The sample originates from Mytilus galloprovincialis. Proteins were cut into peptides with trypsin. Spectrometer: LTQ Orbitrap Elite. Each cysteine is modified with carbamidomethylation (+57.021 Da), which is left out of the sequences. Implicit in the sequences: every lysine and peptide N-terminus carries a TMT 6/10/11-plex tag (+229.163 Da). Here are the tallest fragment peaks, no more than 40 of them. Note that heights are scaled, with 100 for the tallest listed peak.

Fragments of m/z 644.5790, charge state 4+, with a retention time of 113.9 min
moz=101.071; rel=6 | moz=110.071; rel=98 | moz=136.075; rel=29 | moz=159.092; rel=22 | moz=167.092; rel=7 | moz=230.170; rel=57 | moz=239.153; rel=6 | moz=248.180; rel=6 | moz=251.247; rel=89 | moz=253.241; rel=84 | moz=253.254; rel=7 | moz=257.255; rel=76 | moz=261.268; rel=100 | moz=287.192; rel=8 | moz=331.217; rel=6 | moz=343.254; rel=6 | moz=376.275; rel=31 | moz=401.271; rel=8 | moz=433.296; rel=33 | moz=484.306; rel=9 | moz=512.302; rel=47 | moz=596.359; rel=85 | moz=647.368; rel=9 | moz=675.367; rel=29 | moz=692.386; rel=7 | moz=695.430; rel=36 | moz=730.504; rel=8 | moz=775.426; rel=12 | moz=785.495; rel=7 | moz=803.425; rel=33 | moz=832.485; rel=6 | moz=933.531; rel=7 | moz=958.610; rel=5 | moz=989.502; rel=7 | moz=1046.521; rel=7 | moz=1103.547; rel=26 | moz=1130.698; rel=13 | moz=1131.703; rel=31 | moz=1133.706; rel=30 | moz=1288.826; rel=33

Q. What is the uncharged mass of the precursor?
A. Using (m/z − 1.00728) × 4, the mass is 2574.287 Da.

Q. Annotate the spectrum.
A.
m/z 376.275: y1
m/z 433.296: y2
m/z 596.359: y3
m/z 695.430: y4
m/z 832.485: y5
m/z 933.531: y6
m/z 287.192: b1
m/z 512.302: b3
m/z 675.367: b4
m/z 803.425: b5
m/z 989.502: b6
m/z 1046.521: b7
m/z 1103.547: b8
m/z 484.306: a3
m/z 647.368: a4
m/z 775.426: a5
m/z 101.071: Imm-Q
m/z 110.071: Imm-H
m/z 136.075: Imm-Y
m/z 159.092: Imm-W
m/z 230.170: cleaved tag

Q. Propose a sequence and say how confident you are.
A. GPQYQWGGHGVDMTHVYGK (secure, 99%)

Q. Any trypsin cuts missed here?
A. No, none.

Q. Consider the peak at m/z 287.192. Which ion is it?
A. The ion observed at m/z 287.192 is b1. It represents the first residue (G), charge 1+.

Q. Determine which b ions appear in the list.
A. b1, b3, b4, b5, b6, b7 and b8.

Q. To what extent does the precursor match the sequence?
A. Computed m/z 644.5784, giving +1.0 ppm error.